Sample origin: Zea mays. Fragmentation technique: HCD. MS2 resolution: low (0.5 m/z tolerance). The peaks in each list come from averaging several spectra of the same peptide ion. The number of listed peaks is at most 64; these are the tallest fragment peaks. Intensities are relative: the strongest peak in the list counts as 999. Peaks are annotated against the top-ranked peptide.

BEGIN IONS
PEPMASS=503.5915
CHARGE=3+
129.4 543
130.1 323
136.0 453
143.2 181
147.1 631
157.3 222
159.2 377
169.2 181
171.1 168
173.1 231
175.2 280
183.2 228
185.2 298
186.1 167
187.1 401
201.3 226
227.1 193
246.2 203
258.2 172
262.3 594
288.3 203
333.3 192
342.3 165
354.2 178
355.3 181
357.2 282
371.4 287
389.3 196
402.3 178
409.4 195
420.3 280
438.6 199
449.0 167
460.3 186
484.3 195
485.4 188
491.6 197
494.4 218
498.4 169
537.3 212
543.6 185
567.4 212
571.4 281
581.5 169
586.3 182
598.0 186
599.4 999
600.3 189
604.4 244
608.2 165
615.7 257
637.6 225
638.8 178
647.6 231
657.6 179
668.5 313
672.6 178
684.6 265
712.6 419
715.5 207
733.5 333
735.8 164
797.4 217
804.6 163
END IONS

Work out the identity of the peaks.
y1 +K 147.1
y2 +W 333.3
y3 +S 420.3
y4 +M[+15.9949] 567.4
y5 +T 668.5
y6 +E 797.4
b3 +TLR 371.4
b5 +PM 599.4
b6 +L 712.6
y3-H2O 402.3
a2 187.1
immonium W 159.2
b5 isotope 600.3

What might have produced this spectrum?
TLRPMLETM[+15.9949]SWK
Certainty: 99%

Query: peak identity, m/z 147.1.
The m/z 147.1 peak is y1, meaning the last residue (K), charge 1+.

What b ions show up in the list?
b3, b5 and b6.

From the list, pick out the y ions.
y1, y2, y3, y4, y5 and y6.

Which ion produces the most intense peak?
m/z 599.4 = b5; the first 5 residues (TLRPM), charge 1+.